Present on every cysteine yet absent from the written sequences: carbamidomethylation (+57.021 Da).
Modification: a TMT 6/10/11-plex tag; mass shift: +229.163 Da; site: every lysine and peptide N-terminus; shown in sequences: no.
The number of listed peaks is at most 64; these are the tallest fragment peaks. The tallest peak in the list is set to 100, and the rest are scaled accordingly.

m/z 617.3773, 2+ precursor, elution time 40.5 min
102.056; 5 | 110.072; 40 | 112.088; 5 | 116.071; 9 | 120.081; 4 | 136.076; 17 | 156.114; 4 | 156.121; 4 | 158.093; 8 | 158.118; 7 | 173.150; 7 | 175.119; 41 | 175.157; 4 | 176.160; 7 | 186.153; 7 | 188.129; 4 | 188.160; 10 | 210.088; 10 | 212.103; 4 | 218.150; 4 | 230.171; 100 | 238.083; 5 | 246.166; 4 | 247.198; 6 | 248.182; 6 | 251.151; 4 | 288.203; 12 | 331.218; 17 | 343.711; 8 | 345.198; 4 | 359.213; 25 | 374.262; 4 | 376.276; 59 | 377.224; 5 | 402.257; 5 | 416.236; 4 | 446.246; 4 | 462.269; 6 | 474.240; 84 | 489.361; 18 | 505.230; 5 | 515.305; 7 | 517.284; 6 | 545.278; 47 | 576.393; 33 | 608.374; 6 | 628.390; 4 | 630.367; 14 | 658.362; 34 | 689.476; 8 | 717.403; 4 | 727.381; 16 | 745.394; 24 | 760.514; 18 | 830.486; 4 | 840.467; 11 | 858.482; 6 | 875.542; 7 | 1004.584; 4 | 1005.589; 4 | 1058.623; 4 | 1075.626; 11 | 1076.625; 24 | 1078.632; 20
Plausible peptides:
1. EDAISIK: confident
Elemental formula: C49[13C]8H98N10[15N]2O17 | Monoisotopic mass: 1232.7382 Da | Explained intensity: 61% | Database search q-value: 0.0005 | Organism: Mus musculus | Stretches of unproven order: none
Ion assignments:
102.056; 5 imm E | 110.072; 40 ? | 112.088; 5 ? | 116.071; 9 ? | 120.081; 4 ? | 136.076; 17 ? | 156.114; 4 ? | 156.121; 4 ? | 158.093; 8 ? | 158.118; 7 ? | 173.150; 7 ? | 175.119; 41 ? | 175.157; 4 ? | 176.160; 7 ? | 186.153; 7 ? | 188.129; 4 ? | 188.160; 10 ? | 210.088; 10 ? | 212.103; 4 ? | 218.150; 4 ? | 230.171; 100 intact tag | 238.083; 5 ? | 246.166; 4 ? | 247.198; 6 ? | 248.182; 6 ? | 251.151; 4 ? | 288.203; 12 ? | 331.218; 17 a1 | 343.711; 8 ? | 345.198; 4 ? | 359.213; 25 b1 | 374.262; 4 ? | 376.276; 59 y1 | 377.224; 5 ? | 402.257; 5 ? | 416.236; 4 ? | 446.246; 4 a2 | 462.269; 6 ? | 474.240; 84 b2 | 489.361; 18 y2 | 505.230; 5 ? | 515.305; 7 ? | 517.284; 6 a3 | 545.278; 47 b3 | 576.393; 33 y3 | 608.374; 6 precursor-H2O++ | 628.390; 4 ? | 630.367; 14 a4 | 658.362; 34 b4 | 689.476; 8 y4 | 717.403; 4 a5 | 727.381; 16 b5-H2O | 745.394; 24 b5 | 760.514; 18 y5 | 830.486; 4 a6 | 840.467; 11 b6-H2O | 858.482; 6 b6 | 875.542; 7 y6 | 1004.584; 4 ? | 1005.589; 4 ? | 1058.623; 4 ? | 1075.626; 11 ? | 1076.625; 24 ? | 1078.632; 20 ?

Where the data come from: Origin (species): Mus musculus. Experimental condition: strain: C57BL/6 background; material: tibialis anterior muscle; health: mixed: healthy and Duchenne muscular dystrophy models; time: 16 weeks of age; multiplexed genotypes: wild type, mdx, mdx52 (3 mice each); fraction: IEF fraction 34. Digestion protease: trypsin. Tandem mass spectra were obtained on Q Exactive by means of HCD fragmentation.